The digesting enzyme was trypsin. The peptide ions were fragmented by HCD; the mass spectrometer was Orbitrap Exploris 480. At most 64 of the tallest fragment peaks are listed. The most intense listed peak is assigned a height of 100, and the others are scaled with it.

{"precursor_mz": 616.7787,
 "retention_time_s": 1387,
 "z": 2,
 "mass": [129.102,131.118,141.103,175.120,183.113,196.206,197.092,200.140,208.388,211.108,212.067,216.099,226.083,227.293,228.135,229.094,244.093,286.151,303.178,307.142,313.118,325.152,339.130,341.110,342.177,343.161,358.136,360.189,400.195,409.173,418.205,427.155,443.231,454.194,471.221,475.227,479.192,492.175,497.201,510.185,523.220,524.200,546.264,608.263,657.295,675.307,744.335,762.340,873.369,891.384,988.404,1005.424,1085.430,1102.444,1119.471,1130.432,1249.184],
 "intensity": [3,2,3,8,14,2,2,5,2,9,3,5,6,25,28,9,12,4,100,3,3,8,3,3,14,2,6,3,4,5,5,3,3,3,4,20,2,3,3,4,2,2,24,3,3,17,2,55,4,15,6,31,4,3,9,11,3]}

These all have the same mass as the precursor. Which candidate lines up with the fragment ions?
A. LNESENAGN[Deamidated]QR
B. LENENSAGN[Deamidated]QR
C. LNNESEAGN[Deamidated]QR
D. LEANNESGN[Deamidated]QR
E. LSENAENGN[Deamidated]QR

C, sequence LNNESEAGN[Deamidated]QR. Ion matches (b and y): 8 for A, 6 for B, 13 for C, 5 for D and 5 for E.

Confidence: secure, 98%
Explained peaks: {"175.120": "y1", "200.140": "a2", "211.108": "b2-NH3", "216.099": "internal NE-CO", "226.083": "internal NE-H2O", "228.135": "b2", "229.094": "internal NN", "244.093": "internal NE", "286.151": "y2-NH3", "303.178": "y2", "325.152": "b3-NH3", "342.177": "b3", "358.136": "internal NNE", "400.195": "y3-H2O", "418.205": "y3", "454.194": "b4-NH3", "471.221": "b4", "475.227": "y4", "546.264": "y5", "608.263": "parent-NH3²⁺", "657.295": "y6-H2O", "675.307": "y6", "744.335": "y7-H2O", "762.340": "y7", "873.369": "y8-H2O", "891.384": "y8", "988.404": "y9-NH3", "1005.424": "y9", "1102.444": "y10-NH3", "1119.471": "y10"}